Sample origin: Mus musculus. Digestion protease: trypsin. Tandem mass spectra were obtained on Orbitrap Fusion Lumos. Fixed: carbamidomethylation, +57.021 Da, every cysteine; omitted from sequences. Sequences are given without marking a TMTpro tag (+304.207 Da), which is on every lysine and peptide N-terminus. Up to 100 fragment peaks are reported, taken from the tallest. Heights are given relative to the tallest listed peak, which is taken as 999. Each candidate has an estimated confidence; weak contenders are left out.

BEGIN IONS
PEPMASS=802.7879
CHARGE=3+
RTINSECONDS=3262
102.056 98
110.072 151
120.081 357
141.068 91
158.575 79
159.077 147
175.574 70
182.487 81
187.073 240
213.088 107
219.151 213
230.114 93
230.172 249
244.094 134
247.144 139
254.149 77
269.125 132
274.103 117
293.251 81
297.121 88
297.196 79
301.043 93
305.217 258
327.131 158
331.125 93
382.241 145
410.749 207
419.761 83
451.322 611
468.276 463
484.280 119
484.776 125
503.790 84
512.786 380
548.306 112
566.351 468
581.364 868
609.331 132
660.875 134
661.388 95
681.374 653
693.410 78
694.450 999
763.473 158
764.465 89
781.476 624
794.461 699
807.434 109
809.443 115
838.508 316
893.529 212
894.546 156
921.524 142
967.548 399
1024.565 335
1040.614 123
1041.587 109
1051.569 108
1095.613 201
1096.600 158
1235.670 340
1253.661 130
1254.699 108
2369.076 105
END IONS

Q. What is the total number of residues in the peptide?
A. 17 residues in total.

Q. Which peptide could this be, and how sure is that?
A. YILSGEGAGTIFVIDDK
Estimated confidence: 99%

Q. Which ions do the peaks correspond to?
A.
102.056 imm(E)
120.081 imm(F)
141.068 GT-H2O internal
159.077 GT internal
187.073 GE internal
219.151 FV-CO internal
230.114 AGT internal
244.094 GEG internal
247.144 FV internal
274.103 SGE internal
305.217 intact tag
331.125 SGEG internal
451.322 y1
468.276 b1
566.351 y2
581.364 b2
681.374 y3
694.450 b3
763.473 b4-H2O
781.476 b4
794.461 y4
838.508 b5
893.529 y5
967.548 b6
1024.565 b7
1040.614 y6
1095.613 b8
1235.670 b10-H2O
1253.661 b10